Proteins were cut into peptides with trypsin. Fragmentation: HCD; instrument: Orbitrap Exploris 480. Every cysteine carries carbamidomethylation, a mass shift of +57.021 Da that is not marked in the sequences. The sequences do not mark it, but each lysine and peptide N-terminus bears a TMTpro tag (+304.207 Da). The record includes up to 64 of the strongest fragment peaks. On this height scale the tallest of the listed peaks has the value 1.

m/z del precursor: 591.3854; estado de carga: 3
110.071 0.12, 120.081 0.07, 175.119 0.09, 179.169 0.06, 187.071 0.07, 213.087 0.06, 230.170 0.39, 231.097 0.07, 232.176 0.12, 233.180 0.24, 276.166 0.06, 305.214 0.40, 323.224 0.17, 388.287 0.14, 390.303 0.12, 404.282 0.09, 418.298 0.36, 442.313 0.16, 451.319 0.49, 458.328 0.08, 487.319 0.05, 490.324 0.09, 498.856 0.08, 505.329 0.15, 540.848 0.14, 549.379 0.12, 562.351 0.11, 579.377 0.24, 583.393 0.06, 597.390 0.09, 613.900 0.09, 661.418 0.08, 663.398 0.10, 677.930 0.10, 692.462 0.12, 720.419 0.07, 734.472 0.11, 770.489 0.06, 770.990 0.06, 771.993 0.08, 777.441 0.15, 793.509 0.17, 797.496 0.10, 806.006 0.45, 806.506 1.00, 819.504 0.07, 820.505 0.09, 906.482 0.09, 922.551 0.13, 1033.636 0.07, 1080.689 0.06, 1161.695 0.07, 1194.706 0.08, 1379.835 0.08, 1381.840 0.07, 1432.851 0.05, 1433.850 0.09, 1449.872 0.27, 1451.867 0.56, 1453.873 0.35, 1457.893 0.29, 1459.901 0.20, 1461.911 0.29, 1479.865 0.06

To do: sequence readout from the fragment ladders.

The precursor, m/z 591.3854 with charge state 3+, has neutral mass 1771.134 Da.

Start at 19.018 (water plus a proton) and follow the y series from the C-terminus:
y1 451.319: +432.301 = K(+304.21)
y2 579.377: +128.058 = Q
y3 692.462: +113.085 = L/I
y4 793.509: +101.047 = T
y5 922.551: +129.042 = E
MH+ - last y ion: 849.59 = possibly K(+304.21) + L/I, after taking off the terminal +304.21

b series (read from the N-terminus; start 1.007, a proton):
b1 418.298: +417.291 = L/I with the terminal +304.21
b? 1080.689: +662.391 = an unresolved gap
Subtracting water and the last b ion from MH+: 673.44 = an unresolved gap

The complement of y 922.551 lies 432.30 from b 418.298: K(+304.21)

It matches LKETIQK, which is 1771.139 Da by calculation. The ladders do not distinguish L from I.

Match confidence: high
Annotation: intact tag 305.214, a1 390.303, b1 418.298, y1 451.319, b3^2 490.324, b4^2 540.848, y2-17 562.351, y2 579.377, b5^2 597.390, b6^2 661.418, int(KET) 663.398, y6^2 677.930, y3 692.462, y4 793.509, y5 922.551, b4 1080.689